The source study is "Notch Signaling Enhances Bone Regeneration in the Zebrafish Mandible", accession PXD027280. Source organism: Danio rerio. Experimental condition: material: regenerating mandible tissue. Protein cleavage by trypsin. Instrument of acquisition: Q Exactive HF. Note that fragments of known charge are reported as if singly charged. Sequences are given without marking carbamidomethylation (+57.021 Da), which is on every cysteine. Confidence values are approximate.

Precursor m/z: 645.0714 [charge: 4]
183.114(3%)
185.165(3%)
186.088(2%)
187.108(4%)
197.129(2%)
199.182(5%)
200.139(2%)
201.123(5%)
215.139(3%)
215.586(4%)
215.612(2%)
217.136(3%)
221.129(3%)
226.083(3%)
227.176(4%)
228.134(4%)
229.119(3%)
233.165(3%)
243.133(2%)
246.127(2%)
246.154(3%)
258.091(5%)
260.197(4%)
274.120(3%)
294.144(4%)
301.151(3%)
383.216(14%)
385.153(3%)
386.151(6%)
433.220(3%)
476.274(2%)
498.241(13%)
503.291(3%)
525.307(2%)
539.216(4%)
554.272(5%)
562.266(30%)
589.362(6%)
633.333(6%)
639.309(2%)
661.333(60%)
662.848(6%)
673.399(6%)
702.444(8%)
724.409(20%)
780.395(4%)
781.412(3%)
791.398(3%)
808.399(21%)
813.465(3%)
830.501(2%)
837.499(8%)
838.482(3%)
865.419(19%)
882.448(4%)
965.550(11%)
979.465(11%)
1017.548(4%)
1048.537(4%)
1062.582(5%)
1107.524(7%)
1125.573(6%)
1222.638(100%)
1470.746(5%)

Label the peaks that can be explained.
246.154,y(2) +AR
383.216,y(3) +H
498.241,y(4) +D
724.409,y(6) +LL
837.499,y(7) +L
965.550,y(8) +Q
1125.573,y(9) +C
1222.638,y(10) +P
1470.746,y(12) +FT
433.220,b(3) +RFE
562.266,b(4) +E
661.333,b(5) +V
808.399,b(6) +F
865.419,b(7) +G
979.465,b(8) +N
1107.524,b(9) +Q
554.272,b(9) 2+
791.398,y(13)-NH3 2+
633.333,a(5)
199.182,internal LL-CO
201.123,internal EV-CO
227.176,internal LL
229.119,internal EV
258.091,internal PC
386.151,internal PCQ

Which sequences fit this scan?
RFEEVFGNQFTPCQLLLDHAR
Estimated probability: 0.99
Next best: -

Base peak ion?
m/z 1222.638, ion y(10), the last 10 residues (PCQLLLDHAR), charge 1+.